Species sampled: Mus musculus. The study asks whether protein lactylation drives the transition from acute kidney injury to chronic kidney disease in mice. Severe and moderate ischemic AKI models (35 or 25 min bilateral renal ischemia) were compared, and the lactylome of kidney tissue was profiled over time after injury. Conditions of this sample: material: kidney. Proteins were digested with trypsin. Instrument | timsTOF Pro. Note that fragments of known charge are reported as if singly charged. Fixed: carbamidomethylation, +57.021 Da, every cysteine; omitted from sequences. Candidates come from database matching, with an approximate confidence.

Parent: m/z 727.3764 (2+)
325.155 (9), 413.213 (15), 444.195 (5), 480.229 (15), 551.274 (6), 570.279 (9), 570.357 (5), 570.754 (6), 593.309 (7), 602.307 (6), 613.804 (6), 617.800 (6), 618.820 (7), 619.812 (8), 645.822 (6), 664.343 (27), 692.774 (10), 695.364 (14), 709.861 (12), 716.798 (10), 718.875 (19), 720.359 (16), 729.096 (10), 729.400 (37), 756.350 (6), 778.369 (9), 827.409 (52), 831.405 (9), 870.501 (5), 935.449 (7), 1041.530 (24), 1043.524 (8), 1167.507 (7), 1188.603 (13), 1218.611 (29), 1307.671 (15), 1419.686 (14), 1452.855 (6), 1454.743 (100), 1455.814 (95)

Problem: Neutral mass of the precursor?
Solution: The neutral mass is 1452.738 Da, from (m/z − 1.00728) × 2.

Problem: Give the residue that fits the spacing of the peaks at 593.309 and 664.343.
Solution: The gap comes to 71.034. The residue that fits is alanine (A), residue mass 71.037.

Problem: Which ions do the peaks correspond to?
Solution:
480.229: y4
593.309: y5
664.343: y6
827.409: y7
1041.530: y8
613.804: y10 2+
413.213: b4
325.155: b3-NH3
718.875: p-NH3 2+

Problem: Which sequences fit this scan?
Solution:
1) LNNAK(+86.04)YAISM(+15.99)AR | probable, 90%

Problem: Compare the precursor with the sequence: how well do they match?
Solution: The calculated value is m/z 727.3770, and the resulting error is -0.9 ppm.

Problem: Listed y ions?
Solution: y4, y5, y6, y7, y8 and y10.

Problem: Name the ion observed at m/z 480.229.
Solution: m/z 480.229 = y4; the last 4 residues (SMAR), charge 1+.

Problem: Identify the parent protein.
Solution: Plastin-2 (Lcp1, Q61233), residues 580 to 591.